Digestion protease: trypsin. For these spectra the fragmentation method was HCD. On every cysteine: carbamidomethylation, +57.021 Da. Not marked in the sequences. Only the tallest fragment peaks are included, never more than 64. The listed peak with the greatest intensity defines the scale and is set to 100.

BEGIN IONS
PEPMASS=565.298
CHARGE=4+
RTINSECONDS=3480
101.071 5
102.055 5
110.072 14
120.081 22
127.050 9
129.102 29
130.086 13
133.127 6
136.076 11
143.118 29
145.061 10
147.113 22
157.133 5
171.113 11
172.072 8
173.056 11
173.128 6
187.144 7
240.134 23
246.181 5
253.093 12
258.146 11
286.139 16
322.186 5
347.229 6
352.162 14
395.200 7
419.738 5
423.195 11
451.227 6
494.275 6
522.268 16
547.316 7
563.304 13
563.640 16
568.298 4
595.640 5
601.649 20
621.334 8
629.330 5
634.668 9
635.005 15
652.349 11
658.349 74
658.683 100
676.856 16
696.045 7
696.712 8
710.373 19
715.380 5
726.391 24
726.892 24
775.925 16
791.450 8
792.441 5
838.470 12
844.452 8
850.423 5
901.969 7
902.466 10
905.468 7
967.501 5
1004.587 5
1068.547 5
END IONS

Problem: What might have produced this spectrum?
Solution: DGIAVDHVVGLNTEKYAETVK (firm, 99%)

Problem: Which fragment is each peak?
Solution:
102.06	immonium E
110.07	immonium H
129.10	y1-H2O
130.09	y1-NH3
136.08	immonium Y
143.12	internal GI-CO
145.06	a2
147.11	y1
171.11	internal GI
173.06	b2
246.18	y2
253.09	internal DH
258.15	a3
286.14	b3
347.23	y3
352.16	internal VDH
395.20	b8-H2O^2
419.74	y7^2
423.20	internal AVDH
451.23	internal VDHV
563.30	y15^3
563.64	y15^3 M+1
601.65	y16^3
634.67	y17^3
635.01	y17^3 M+1
658.35	y18^3
658.68	y18^3 M+1
676.86	y12^2
696.05	y19^3
710.37	y6
726.39	y13^2
726.89	y13^2 M+1
775.93	y14^2
838.47	y7
844.45	y15^2
901.97	y16^2
902.47	y16^2 M+1
967.50	y8
1068.55	y9